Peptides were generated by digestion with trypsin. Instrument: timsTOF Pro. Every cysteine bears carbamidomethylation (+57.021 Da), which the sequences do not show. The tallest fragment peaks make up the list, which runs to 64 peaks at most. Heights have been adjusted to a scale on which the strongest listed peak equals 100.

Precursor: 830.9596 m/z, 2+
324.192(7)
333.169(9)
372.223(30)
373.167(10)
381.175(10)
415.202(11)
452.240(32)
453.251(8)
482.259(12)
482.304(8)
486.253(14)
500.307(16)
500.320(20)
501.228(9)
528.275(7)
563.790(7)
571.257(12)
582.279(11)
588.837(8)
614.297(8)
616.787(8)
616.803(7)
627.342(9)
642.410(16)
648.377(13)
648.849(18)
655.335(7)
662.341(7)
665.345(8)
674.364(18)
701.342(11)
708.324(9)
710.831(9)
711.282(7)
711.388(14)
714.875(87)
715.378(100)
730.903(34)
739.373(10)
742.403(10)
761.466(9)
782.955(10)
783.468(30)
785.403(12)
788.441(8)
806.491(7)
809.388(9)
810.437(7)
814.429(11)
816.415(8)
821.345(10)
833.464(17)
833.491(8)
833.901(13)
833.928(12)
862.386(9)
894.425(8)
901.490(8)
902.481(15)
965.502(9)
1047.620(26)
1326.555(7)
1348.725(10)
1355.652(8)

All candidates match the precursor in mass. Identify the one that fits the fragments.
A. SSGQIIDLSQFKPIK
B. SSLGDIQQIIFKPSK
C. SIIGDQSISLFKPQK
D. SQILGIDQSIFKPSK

C, SIIGDQSISLFKPQK. b and y ions matched in the spectrum: 2 for A, 1 for B, 8 for C and 1 for D.

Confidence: secure
Peak annotations: 372.223 [y3] | 500.320 [y4] | 1047.620 [y9] | 674.364 [y12²⁺] | 730.903 [y13²⁺] | 486.253 [b5] | 701.342 [b7] | 814.429 [b8] | 482.304 [y4-H2O]